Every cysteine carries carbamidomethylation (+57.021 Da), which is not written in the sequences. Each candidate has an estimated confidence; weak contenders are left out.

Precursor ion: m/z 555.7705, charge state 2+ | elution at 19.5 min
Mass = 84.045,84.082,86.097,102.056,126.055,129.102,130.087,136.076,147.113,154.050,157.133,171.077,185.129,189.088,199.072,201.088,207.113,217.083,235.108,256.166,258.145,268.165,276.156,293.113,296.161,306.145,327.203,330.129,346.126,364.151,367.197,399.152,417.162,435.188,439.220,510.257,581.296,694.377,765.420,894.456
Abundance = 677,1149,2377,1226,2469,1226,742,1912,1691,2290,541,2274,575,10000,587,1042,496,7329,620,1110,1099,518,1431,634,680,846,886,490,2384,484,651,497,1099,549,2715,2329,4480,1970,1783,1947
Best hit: SEEAIAAYEK (99%)
Modifications: none
Matched intensity: 87%
Source protein: Peroxisomal targeting signal receptor (SMACR_00490, A0A8S8ZX72)
Observed mass: 1109.526 Da
Order not shown by the fragments: S1-E2
Marked peaks:
- a(2), 189.088
- b(2), 217.083
- y(5), 581.296
- y(3), 439.220
- b(3), 346.126
- Imm-L/I, 86.097
- y(4), 510.257
- y(6), 694.377
- y(8), 894.456
- Imm-Y, 136.076
- y(7), 765.420
- y(1), 147.113
- y(2), 276.156
- Imm-E, 102.056
- y(1)-H2O, 129.102
- Imm-K-NH3, 84.082
- internal-AIA, 256.166
- y(2)-H2O, 258.145
- b(4), 417.162
- internal-EA, 201.088
- internal-AIAA, 327.203
- internal-AAY, 306.145
- y(1)-NH3, 130.087
- Imm-E-H2O, 84.045
- internal-YE, 293.113
- internal-AY, 235.108
- b(2)-H2O, 199.072
- internal-AI, 185.129
- internal-AAYE, 435.188
- internal-AI-CO, 157.133
- b(4)-H2O, 399.152
- internal-AY-CO, 207.113
- internal-EEA, 330.129
- internal-AYE, 364.151

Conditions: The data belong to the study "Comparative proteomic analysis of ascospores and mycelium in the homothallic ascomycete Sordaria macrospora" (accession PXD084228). The sample was sourced from Sordaria macrospora. Conditions of this sample: genotype: wild type; medium: SWG medium. The digestion used trypsin. Instrument = Q Exactive HF; fragmentation = HCD.